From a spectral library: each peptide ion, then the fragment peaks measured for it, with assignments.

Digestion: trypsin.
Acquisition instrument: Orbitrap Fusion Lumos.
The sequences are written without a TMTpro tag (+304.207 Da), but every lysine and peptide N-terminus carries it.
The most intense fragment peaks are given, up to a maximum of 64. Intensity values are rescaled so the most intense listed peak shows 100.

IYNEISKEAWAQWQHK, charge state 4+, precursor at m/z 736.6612
110.071	12	Imm-H
159.091	39	Imm-W
200.102	5	int(AQ)
226.810	14	?
226.826	71	?
232.176	13	?
294.692	40	y2^2
305.214	23	intact tag
323.224	6	?
349.717	14	?
350.209	13	y3-NH3^2
388.287	17	?
390.302	7	a1
412.727	9	?
418.297	26	b1
429.242	10	?
443.246	7	y4-NH3^2
451.319	76	y1
451.761	9	y4^2
452.203	6	int(WQH)
461.303	5	?
469.270	8	?
507.280	6	y5-NH3^2
551.308	12	y6^2
581.360	9	b2
588.377	100	y2
649.383	17	int(SKE)
656.917	6	?
666.412	7	?
695.405	18	b3
698.421	9	y3-H2O
699.410	20	y3-NH3
716.436	22	y3
728.936	13	b7^2
732.403	17	precursor-NH3^4
732.658	15	precursor-NH3^4 isotope
793.455	37	b8^2
814.980	8	?
819.967	7	b9-H2O^2
824.446	41	b4
828.973	54	b9^2
838.116	5	?
893.003	7	?
902.513	21	y4
908.513	14	?
922.012	20	b10^2
923.161	14	?
928.836	60	?
957.531	28	b11^2
1004.059	6	y11^2
1008.070	7	?
1013.557	8	?
1021.562	32	b12^2
1024.553	7	b6
1086.103	8	?
1101.616	11	y6
1102.604	8	?
1105.592	6	b13-H2O^2
1304.176	8	?
1313.182	18	?
1313.680	40	?
1328.186	5	?
2136.213	5	?
2980.975	17	?
ID confidence: almost certain

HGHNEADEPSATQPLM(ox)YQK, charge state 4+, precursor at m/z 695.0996
186.331	6	?
226.808	6	?
226.822	100	?
235.538	4	?
273.034	4	?
358.179	8	int(PLM(ox))
375.702	5	b4^2
388.287	5	?
431.369	4	?
440.223	10	b5^2
451.319	29	y1
470.284	4	?
471.372	4	?
475.741	5	b6^2
476.991	4	?
533.255	28	b7^2
542.783	5	?
550.312	6	y6^2
569.111	5	?
579.377	16	y2
596.336	5	?
597.777	47	b8^2
646.301	7	b9^2
680.813	14	b10-H2O^2
681.314	16	b10-H2O^2 isotope
690.320	7	?
716.332	9	b11-H2O^2
733.937	4	?
742.441	21	y3
745.270	7	?
745.347	6	?
766.853	11	b12-H2O^2
767.359	18	b12-H2O^2 isotope
775.866	6	b12^2
805.331	4	?
825.477	11	y4-CH4SO
840.384	7	?
889.478	8	y4
1002.553	5	y5
1194.537	11	b8
1228.634	6	?
1229.638	8	?
1380.276	6	?
2177.255	5	?
ID confidence: almost certain

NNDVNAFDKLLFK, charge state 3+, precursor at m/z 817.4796
226.818	6	?
230.169	1	?
232.177	3	?
233.179	3	?
305.214	4	intact tag
388.287	2	?
406.261	10	?
419.256	2	b1
451.320	7	y1
491.351	2	?
501.335	2	?
519.345	9	?
533.299	1	b2
538.349	2	?
539.356	2	?
590.383	15	?
598.387	6	y2
628.932	5	y5^2
648.325	6	b3
676.430	10	?
688.432	2	?
704.425	100	?
711.471	4	y3
747.396	2	b4
772.488	2	?
773.521	6	?
789.514	23	?
795.500	1	y8^2
811.804	2	precursor-NH3^3
813.937	4	b9^2
824.553	2	y4
861.439	2	b5
870.481	4	b10^2
902.053	2	y10^2
927.023	4	b11^2
932.473	2	b6
1001.060	1	?
1079.545	1	b7
1095.720	1	?
1096.720	2	?
1110.126	2	?
1136.634	3	?
1145.144	9	?
1145.646	17	?
1194.570	5	b8
1692.907	1	?
2113.134	1	?
2128.141	2	?
2129.172	1	?
2130.146	4	?
ID confidence: almost certain

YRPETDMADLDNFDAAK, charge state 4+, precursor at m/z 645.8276
120.080	21	Imm-F
159.076	1	int(AD-CO)
187.071	2	int(AD)
201.123	2	int(DL-CO)
226.811	2	?
226.827	4	?
229.117	2	int(DL)
230.077	2	int(DN)
232.176	2	?
233.179	2	?
234.123	2	int(NF-CO)
262.118	2	int(NF)
263.102	4	int(FD)
305.214	3	intact tag
314.113	1	?
332.123	3	?
360.118	1	?
377.145	2	int(DNF)
388.287	2	?
425.738	1	b4^2
450.315	2	?
451.318	40	y1
475.146	1	?
521.353	2	?
522.355	35	y2
533.776	22	b6^2
565.360	2	?
593.392	19	y3
599.296	15	b7^2
620.817	4	?
624.961	3	?
634.815	16	b8^2
691.828	5	?
692.328	100	b9^2
707.416	1	?
708.419	18	y4
734.871	2	?
746.433	3	?
748.368	1	?
748.870	17	b10^2
757.381	2	?
797.380	3	b11-H2O^2
805.885	4	?
806.383	54	b11^2
849.406	4	?
854.400	5	b12-H2O^2
854.894	6	b12-NH3^2
863.404	27	b12^2
888.923	3	?
985.938	3	b14-NH3^2
994.452	2	b14^2
1049.516	1	b6-NH3
1066.545	2	b6
1222.512	2	?
1223.516	4	?
1383.648	4	b9
1450.617	1	?
1451.626	4	?
1455.629	1	?
1565.675	2	?
1611.754	1	b11
ID confidence: almost certain